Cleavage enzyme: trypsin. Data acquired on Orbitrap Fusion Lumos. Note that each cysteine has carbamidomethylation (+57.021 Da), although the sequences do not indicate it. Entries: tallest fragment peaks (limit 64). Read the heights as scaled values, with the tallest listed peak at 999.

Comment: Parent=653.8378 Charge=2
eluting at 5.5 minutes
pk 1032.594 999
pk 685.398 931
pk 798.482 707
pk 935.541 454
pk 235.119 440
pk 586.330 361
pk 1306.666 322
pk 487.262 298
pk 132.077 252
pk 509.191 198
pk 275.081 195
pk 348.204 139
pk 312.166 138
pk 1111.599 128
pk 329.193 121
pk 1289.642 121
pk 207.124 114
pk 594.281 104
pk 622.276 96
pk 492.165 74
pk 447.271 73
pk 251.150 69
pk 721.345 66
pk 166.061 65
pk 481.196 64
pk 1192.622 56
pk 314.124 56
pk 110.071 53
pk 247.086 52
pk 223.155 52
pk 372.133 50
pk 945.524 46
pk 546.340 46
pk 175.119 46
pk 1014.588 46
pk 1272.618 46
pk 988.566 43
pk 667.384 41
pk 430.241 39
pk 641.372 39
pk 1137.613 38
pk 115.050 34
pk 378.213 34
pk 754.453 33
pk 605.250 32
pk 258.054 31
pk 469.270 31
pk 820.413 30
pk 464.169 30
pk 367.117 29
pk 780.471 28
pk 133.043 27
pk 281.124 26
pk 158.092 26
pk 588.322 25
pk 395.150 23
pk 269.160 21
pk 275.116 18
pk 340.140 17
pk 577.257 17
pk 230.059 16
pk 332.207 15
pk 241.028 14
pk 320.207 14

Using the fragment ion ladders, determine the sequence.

The 2+ precursor ion, m/z 653.8378, has neutral mass 1305.661 Da.

y ions in order from the C-terminus, measured from water plus a proton (19.018):
y1 175.119: +156.101 = R
y3 329.193: +154.074 = a gap that may be G + P (this step gives no order)
y4 430.241: +101.048 = T
y5 487.262: +57.021 = G
y6 586.330: +99.068 = V
y7 685.398: +99.068 = V
y8 798.482: +113.084 = L/I
y9 935.541: +137.059 = H
y10 1032.594: +97.053 = P
y11 1192.622: +160.028 = C(+57.02)
MH+ minus the last y ion: 114.05 = N

b ladder as read from the N-terminus, with a proton (1.007) as the base:
b2 275.081: +274.074 = a gap that may be C(+57.02) + N (this step gives no order)
b3 372.133: +97.052 = P
b4 509.191: +137.058 = H
b5 622.276: +113.085 = L/I
b6 721.345: +99.069 = V
b7 820.413: +99.068 = V

These steps get as far as NCPHLVVGT[gap 154.074]R, leaving the gaps open. Any L could be I.

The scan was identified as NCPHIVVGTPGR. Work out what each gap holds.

154.074 Da is PG, whose residues add up to 154.074.
Total: 1305.661 Da calculated, 1305.661 Da from the precursor.

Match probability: 99%
Peak labels: 110.071 -> imm(H), 133.043 -> imm(C(cam)), 158.092 -> y1-NH3+, 175.119 -> y1+, 207.124 -> PH-CO internal, 223.155 -> HI-CO internal, 235.119 -> PH internal, 247.086 -> a2+, 251.150 -> HI internal, 258.054 -> b2-NH3+, 275.081 -> b2+, 312.166 -> y3-NH3+, 329.193 -> y3+, 348.204 -> PHI internal, 372.133 -> b3+, 395.150 -> CPH internal, 430.241 -> y4+, 447.271 -> PHIV internal, 481.196 -> a4+, 487.262 -> y5+, 492.165 -> b4-NH3+, 509.191 -> b4+, 546.340 -> PHIVV internal, 586.330 -> y6+, 594.281 -> a5+, 605.250 -> b5-NH3+, 622.276 -> b5+, 667.384 -> y7-H2O+, 685.398 -> y7+, 721.345 -> b6+, 780.471 -> y8-H2O+, 798.482 -> y8+, 820.413 -> b7+, 935.541 -> y9+, 1014.588 -> y10-H2O+, 1032.594 -> y10+, 1192.622 -> y11+, 1306.666 -> precursor+